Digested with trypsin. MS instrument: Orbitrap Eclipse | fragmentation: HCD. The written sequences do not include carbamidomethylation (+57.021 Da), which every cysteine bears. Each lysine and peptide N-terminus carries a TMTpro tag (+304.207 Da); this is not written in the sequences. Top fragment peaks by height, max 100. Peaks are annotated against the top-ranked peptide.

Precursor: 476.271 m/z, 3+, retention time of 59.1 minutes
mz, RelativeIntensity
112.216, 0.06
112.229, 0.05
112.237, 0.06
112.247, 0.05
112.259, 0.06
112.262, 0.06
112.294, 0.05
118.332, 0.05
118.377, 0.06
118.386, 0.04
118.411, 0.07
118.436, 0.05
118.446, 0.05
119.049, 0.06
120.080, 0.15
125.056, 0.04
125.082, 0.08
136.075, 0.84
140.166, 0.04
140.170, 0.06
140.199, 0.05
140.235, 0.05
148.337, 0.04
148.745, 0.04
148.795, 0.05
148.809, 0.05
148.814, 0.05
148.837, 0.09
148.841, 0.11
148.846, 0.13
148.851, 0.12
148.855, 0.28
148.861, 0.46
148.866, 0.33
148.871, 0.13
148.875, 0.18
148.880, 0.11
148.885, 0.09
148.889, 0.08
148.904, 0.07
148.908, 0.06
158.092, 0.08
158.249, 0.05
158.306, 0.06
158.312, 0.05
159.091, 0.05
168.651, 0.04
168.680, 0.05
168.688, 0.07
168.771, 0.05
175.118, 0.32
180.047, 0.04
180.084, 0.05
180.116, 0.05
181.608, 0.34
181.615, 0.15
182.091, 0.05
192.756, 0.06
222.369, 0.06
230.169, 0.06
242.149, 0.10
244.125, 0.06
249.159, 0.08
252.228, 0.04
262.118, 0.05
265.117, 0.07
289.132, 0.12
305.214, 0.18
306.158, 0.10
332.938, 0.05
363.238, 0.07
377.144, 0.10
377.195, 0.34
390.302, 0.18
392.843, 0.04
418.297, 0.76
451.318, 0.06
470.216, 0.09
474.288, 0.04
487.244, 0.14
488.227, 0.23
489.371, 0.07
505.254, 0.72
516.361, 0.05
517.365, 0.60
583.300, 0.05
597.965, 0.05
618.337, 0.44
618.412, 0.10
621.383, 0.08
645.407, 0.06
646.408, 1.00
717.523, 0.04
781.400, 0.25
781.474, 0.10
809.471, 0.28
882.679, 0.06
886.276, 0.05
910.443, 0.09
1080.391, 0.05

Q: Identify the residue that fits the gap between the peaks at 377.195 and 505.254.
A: That is a gap of 128.059, so it matches glutamine (Q) (residue mass 128.059).

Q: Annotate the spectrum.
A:
175.118  y1 +R
306.158  y2 +M
377.195  y3 +A
505.254  y4 +Q
618.337  y5 +L
781.400  y6 +Y
910.443  y7 +E
418.297  b1 +L
517.365  b2 +V
646.408  b3 +E
809.471  b4 +Y
158.092  y1-NH3
289.132  y2-NH3
487.244  y4-H2O
488.227  y4-NH3
390.302  a1
489.371  a2
618.412  a3
781.474  a4
242.149  int(LQ)
136.075  immonium Y
305.214  intact tag

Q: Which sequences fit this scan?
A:
1. LVEYLQAMR (firm, 99%)

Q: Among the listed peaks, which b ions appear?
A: b1, b2, b3 and b4.